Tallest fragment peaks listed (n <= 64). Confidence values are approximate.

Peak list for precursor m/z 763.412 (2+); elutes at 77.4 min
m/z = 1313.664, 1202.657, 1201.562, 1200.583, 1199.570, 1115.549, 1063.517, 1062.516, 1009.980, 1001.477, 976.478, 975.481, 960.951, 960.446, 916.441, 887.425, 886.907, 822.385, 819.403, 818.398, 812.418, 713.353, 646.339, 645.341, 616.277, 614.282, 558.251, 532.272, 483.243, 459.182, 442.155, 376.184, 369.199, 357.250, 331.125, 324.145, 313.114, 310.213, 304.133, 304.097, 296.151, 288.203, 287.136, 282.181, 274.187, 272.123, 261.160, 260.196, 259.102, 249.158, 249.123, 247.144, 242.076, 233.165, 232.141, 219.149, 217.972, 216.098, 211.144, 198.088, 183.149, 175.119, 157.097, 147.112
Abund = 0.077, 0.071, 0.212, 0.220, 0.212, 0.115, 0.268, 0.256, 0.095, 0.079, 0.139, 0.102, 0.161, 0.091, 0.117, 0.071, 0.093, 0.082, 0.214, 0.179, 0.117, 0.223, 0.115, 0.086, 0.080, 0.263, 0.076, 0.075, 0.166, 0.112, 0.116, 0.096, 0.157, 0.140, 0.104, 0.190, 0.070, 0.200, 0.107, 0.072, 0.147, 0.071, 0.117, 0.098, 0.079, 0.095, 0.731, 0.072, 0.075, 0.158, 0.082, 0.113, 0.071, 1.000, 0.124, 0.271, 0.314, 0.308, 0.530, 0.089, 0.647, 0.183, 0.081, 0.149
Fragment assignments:
y1 147.112
y2 260.196
y3 357.250
y10 1202.657
b2 324.145
a2 296.151
What it could be:
- HWQEITFNLPIK 90%
Mods: none; Formula: C73H108N18O18; Protein: Alpha-1,3-glucosyltransferase (ALG6, F6QF86); Location: 43-54; Neutral mass: 1524.809 Da

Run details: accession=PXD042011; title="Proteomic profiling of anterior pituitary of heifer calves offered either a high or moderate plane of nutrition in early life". The biological source of the sample is Bos taurus. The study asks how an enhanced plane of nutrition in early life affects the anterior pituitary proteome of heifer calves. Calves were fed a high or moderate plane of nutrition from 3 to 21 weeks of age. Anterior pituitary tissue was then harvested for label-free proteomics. Enzyme used for proteolysis: trypsin. Note that the data were acquired on Q Exactive HF with HCD fragmentation.